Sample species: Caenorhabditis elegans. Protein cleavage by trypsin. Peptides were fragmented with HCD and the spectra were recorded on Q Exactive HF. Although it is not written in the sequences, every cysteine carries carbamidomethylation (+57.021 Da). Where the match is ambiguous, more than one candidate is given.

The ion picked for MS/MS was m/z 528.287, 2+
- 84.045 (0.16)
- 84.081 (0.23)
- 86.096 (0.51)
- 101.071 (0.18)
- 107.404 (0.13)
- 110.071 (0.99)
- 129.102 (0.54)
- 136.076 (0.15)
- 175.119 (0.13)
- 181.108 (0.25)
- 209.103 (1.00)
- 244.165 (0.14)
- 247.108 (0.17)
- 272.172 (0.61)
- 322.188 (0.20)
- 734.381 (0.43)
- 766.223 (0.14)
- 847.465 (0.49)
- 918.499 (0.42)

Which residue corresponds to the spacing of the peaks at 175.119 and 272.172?
The peaks are 97.053 apart, matching proline (P) with residue mass 97.053.

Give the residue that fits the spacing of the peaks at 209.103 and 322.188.
The spacing comes out at 113.085. That corresponds to leucine or isoleucine (L/I), residue mass 113.084.

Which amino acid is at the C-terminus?
Arginine, R.

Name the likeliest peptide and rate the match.
1) HAIYAVEPR (very high, 99%)

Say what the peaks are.
84.045 → imm E-H2O
86.096 → imm L/I
110.071 → imm H
136.076 → imm Y
175.119 → y1
181.108 → a2
209.103 → b2
272.172 → y2
322.188 → b3
734.381 → y6
847.465 → y7
918.499 → y8